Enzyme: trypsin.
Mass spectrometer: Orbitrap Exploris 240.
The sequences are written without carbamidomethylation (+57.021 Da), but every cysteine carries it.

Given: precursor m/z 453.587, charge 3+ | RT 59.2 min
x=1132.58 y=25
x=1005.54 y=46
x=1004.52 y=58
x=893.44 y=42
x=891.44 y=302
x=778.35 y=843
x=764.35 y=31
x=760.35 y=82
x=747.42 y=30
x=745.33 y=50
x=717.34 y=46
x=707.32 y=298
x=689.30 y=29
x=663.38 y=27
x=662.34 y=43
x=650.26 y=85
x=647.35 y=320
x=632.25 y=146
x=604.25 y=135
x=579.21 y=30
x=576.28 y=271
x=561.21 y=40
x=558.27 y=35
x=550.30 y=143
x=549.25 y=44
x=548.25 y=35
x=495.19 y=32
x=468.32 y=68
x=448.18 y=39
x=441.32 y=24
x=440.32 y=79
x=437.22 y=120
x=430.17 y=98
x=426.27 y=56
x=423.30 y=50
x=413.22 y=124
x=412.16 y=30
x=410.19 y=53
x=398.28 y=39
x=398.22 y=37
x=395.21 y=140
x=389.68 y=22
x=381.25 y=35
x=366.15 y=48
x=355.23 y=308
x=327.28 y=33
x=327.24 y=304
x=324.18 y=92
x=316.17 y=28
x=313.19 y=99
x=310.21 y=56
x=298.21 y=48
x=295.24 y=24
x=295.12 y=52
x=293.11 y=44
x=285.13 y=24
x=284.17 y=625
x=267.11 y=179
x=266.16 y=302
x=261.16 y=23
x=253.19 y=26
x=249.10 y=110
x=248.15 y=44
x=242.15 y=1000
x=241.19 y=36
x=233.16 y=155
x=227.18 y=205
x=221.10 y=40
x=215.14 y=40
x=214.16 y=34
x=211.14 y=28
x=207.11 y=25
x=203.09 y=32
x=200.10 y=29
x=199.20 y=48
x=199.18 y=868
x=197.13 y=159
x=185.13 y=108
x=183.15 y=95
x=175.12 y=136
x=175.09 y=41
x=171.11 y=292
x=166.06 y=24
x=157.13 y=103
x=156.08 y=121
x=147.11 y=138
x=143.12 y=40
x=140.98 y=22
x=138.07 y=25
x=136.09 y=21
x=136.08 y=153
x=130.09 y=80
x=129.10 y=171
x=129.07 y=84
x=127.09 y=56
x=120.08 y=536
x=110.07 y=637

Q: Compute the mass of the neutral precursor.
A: From (m/z − 1.00728) × 3 we get 1357.739 Da.

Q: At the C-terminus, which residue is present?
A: That is arginine (R).

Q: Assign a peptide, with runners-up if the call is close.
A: QILLQTQLMDR
Probability correct: 95%

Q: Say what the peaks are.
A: 242.15 b2, 355.23 b3, 327.24 a3, 891.44 y7, 550.30 y9-H2O^2, 175.12 y1, 437.22 y7-H2O^2, 440.32 a4, 468.32 b4, 1004.52 y8, 214.16 a2

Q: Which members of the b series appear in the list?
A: b2, b3 and b4.